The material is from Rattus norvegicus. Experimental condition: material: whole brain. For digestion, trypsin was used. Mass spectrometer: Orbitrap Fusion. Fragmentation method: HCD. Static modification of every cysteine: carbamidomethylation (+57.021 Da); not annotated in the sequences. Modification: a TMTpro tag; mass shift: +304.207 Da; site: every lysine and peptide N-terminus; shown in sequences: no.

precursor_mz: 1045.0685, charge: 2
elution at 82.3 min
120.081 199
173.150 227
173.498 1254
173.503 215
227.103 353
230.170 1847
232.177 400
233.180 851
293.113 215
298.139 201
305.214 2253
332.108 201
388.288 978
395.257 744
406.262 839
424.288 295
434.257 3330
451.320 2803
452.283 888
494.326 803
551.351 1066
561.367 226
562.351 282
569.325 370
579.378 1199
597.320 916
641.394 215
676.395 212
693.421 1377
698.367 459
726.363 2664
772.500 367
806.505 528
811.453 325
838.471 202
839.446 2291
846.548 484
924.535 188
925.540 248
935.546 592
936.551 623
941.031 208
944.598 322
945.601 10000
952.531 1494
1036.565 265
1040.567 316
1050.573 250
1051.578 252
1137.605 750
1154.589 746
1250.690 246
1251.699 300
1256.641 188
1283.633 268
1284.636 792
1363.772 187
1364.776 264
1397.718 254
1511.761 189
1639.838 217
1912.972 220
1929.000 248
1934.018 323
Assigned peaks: y(1) +K (451.320); y(2) +Q (579.378); y(3) +N (693.421); y(4) +L (806.505); y(5) +E (935.546); y(6) +D (1050.573); y(7) +S (1137.605); y(8) +L (1250.690); y(9) +L (1363.772); b(1) +E (434.257); b(2) +Y (597.320); b(3) +E (726.363); b(4) +L (839.446); b(5) +L (952.531); b(7) +SD (1154.589); b(8) +E (1283.633); y(2)-H2O (561.367); y(2)-NH3 (562.351); y(3)-NH3 (676.395); a(1) (406.262); a(2) (569.325); a(3) (698.367); a(4) (811.453); a(5) (924.535); internal-YE (293.113); internal-SDE (332.108); whole tag (305.214); y(5) isotope (936.551); y(6) isotope (1051.578); y(8) isotope (1251.699); y(9) isotope (1364.776)
Best hit: EYELLSDELNQK (99%)
PTMs: only the fixed ones; Molecular formula: C80[13C]14H151N17[15N]4O31; Precursor mass error: -0.5 ppm; From protein: Kinesin-1 heavy chain (Kif5b, Q2PQA9); Position in protein: 515-526